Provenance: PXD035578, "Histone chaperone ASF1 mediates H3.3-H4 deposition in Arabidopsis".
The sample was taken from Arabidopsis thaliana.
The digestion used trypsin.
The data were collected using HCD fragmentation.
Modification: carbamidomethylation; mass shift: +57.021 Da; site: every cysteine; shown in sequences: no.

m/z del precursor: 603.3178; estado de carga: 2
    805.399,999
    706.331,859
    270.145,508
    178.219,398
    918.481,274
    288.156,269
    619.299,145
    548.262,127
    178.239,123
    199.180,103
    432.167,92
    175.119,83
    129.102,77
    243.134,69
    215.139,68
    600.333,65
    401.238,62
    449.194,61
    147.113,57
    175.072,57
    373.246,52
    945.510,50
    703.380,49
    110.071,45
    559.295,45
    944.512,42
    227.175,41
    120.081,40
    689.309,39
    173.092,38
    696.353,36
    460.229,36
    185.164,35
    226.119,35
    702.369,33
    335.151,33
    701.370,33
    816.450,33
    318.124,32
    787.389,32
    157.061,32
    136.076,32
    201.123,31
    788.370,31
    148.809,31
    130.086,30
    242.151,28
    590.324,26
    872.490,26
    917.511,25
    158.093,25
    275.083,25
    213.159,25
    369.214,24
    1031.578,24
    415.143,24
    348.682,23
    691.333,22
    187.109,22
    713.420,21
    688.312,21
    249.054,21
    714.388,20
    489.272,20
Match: SSLIVSAVNCR
Confidence: near certain, 99%
Formula: C49H88N16O17S | Calculated mass: 1204.6234 Da | Mass error: -2.0 ppm | Share of listed intensity explained: 70% | Cleavages seen: 9 of 10 | Observed mass: 1204.621 Da | Order taken from the database: none
Peak assignments: 157.061: b2-H2O; 158.093: y1-NH3; 175.072: b2; 175.119: y1; 185.164: internal IV-CO; 187.109: internal VS; 199.180: internal LI-CO; 201.123: internal SL; 213.159: internal IV; 227.175: internal LI; 270.145: b3-H2O; 275.083: internal NC; 288.156: b3; 318.124: y2-NH3; 335.151: y2; 373.246: a4; 401.238: b4; 432.167: y3-NH3; 449.194: y3; 548.262: y4; 619.299: y5; 689.309: y6-NH3; 706.331: y6; 787.389: y7-H2O; 788.370: y7-NH3; 805.399: y7; 918.481: y8; 1031.578: y9